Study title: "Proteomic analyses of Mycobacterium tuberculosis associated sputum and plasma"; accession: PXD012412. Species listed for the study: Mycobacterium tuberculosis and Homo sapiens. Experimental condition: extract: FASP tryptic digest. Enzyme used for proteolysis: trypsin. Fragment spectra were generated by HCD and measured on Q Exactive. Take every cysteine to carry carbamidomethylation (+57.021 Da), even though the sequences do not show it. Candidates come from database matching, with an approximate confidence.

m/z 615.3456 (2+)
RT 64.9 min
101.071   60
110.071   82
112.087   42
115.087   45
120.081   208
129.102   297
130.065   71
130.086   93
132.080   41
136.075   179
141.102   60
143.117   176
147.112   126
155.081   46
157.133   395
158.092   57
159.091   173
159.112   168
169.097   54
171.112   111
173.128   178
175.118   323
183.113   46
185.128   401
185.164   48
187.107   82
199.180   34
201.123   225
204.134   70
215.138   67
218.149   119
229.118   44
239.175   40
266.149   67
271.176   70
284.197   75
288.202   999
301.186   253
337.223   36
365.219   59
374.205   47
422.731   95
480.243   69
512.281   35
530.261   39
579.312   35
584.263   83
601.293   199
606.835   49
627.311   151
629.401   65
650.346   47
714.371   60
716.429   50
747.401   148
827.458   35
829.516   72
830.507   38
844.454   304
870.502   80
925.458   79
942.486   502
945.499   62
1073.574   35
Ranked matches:
  RSEIDLLDIR (prob. 99%)
Formula: C52H92N16O18 | Monoisotopic mass: 1228.6776 Da | Precursor mass error: -0.7 ppm | Share of listed intensity explained: 32% | Cleavages seen: 6 of 9 | Protein match: Annexin A3 (ANXA3, P12429) | Location: 279-288 | Residues whose order the peaks leave open: S2-D5
Peak identities: [(175.118, "y1"), (288.202, "y2"), (629.401, "y5"), (1073.574, "y9"), (601.293, "b5"), (714.371, "b6"), (827.458, "b7"), (942.486, "b8"), (158.092, "y1-NH3"), (271.176, "y2-NH3"), (584.263, "b5-NH3"), (925.458, "b8-NH3"), (606.835, "precursor-NH3^2+"), (112.087, "imm R-NH3")]